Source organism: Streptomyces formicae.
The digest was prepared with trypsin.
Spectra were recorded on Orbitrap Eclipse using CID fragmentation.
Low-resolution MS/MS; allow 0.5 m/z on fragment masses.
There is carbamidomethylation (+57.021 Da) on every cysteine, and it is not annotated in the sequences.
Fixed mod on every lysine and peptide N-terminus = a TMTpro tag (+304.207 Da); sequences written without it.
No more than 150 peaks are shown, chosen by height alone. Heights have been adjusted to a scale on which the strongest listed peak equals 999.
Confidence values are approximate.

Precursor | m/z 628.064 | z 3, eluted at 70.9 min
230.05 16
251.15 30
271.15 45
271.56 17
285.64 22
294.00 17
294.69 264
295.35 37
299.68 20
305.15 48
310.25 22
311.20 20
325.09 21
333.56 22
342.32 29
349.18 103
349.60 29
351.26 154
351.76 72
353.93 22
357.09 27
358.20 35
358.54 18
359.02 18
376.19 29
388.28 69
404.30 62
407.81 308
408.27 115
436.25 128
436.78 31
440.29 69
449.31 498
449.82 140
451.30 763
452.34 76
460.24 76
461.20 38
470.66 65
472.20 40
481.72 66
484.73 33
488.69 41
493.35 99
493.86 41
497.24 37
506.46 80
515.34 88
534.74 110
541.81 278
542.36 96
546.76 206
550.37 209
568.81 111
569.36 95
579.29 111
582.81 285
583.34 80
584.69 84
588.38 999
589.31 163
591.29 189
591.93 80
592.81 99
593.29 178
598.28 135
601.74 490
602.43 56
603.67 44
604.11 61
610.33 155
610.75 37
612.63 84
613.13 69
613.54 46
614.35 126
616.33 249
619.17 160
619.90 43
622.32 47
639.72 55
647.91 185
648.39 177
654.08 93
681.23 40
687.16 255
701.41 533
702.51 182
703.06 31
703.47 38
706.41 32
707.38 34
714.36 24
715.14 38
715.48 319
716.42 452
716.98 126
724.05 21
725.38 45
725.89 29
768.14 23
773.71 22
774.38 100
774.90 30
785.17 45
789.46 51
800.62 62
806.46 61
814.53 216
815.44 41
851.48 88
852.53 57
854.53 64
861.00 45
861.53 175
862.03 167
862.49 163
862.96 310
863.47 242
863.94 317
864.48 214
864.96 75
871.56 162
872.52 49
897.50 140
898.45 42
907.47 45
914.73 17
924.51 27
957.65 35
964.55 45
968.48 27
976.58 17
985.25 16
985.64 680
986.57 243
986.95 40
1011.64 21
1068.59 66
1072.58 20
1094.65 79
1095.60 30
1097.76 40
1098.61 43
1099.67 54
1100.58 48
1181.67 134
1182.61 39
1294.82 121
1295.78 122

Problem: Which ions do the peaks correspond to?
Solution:
y(2)++	294.69
b(5)++	407.81
b(6)++	436.25
y(5)++	449.31
y(1)	451.30
y(1) iso1	452.34
b(7)++	493.35
y(6)++	506.46
b(2)	515.34
y(7)++	534.74
b(8)++	541.81
y(8)++	584.69
y(2)	588.38
y(2) iso1	589.31
b(9)++	591.29
b(3)	616.33
b(10)++	647.91
y(3)	701.41
y(3) iso1	702.51
b(4)	715.48
b(11)++	716.42
y(4)	800.62
b(5)	814.53
b(5) iso1	815.44
b(6)	871.56
b(6) iso1	872.52
y(5)	897.50
y(5) iso1	898.45
b(7)	985.64
b(7) iso1	986.57
y(6)	1011.64
y(7)	1068.59
b(9)	1181.67
b(9) iso1	1182.61
b(10)	1294.82
b(10) iso1	1295.78

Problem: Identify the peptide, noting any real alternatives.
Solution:
1. PITVVGNPVLHK | 0.99

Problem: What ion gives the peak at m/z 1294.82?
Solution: m/z 1294.82 = b(10); the first 10 residues (PITVVGNPVL), charge 1+.

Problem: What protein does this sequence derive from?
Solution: Peptide deformylase (def, A0ABY3WF84), residues 44 to 55.

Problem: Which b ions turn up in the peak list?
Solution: b2, b3, b4, b5, b6, b7, b8, b9, b10 and b11.

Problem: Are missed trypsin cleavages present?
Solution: No missed cleavages.